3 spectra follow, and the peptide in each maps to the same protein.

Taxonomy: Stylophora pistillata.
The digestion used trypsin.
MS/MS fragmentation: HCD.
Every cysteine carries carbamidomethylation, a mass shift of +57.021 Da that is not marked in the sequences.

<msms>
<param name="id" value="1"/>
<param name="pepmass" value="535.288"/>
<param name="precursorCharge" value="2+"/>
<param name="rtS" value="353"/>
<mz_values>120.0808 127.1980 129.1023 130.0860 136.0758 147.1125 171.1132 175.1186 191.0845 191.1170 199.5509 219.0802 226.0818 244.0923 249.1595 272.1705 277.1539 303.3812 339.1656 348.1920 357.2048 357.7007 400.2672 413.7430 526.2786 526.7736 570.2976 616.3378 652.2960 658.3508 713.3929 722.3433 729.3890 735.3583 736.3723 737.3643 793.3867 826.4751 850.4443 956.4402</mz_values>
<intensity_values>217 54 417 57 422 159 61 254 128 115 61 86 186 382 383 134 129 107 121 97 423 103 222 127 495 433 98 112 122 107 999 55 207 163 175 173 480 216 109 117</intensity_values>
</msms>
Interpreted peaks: y1 +R at 175.12, y2 +P at 272.17, y3 +K at 400.27, y5 +TD at 616.34, y6 +P at 713.39, y6^2+ at 357.20, y7 +L at 826.48, y7^2+ at 413.74, b2 +QD at 244.09, y6-H2O^2+ at 348.19, b2-H2O at 226.08, b3-H2O at 339.17, b6-H2O at 652.30, precursor-H2O^2+ at 526.28, precursor-NH3^2+ at 526.77
Sequence: QDLPTDKPR (0.99)

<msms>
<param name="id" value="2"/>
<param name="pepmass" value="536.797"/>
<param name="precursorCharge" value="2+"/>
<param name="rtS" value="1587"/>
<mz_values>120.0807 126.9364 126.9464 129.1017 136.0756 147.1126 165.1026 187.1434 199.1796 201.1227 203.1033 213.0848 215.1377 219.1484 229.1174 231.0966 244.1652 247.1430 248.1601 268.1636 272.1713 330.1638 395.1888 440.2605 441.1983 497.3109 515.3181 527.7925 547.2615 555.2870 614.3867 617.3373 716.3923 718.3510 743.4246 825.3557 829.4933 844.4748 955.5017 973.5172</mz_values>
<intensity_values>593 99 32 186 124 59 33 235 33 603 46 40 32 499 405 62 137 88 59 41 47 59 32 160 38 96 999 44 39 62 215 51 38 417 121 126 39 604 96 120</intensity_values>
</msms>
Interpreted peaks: y1 +K at 147.11, y2 +T at 248.16, y5 +PGL at 515.32, y6 +V at 614.39, y7 +E at 743.42, y8 +T at 844.47, y9 +E at 973.52, b2 +VE at 229.12, b3 +T at 330.16, y1-H2O at 129.10, y5-H2O at 497.31, y9-H2O at 955.50, b4-H2O at 441.20, a2 at 201.12, precursor-H2O^2+ at 527.79, int LT-CO at 187.14, int ET-CO at 203.10, int ET-H2O at 213.08, int LT at 215.14, int ET at 231.10, int PGL at 268.16
Sequence: VETEVPGLTK (0.99)

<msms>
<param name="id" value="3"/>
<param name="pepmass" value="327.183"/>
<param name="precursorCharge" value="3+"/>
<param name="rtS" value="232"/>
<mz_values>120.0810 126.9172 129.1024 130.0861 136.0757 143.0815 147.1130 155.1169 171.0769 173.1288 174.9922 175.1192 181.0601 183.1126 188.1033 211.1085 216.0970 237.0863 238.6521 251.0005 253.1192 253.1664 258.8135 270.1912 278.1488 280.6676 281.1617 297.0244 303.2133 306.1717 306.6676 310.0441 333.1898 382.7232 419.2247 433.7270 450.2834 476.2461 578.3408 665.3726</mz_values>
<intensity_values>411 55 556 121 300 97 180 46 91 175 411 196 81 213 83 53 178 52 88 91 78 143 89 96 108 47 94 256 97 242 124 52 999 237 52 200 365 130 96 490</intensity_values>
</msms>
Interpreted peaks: y1 +R at 175.12, y2 +K at 303.21, y3 +F at 450.28, y4 +Q at 578.34, y5 +S at 665.37, y5^2+ at 333.19, y6^2+ +V at 382.72, b2 +NT at 216.10, y4-NH3^2+ at 281.16, a2 at 188.10, Imm-F at 120.08
Sequence: NTVSQFKR (0.99)

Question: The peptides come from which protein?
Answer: 97 kDa heat shock protein (HSP110, A0A2B4SKN4).

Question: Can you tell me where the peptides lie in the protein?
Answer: NTVSQFKR (62-69), QDLPTDKPR (186-194), VETEVPGLTK (608-617).

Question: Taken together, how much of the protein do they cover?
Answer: The protein has 874 residues and they cover 27 of them (3%).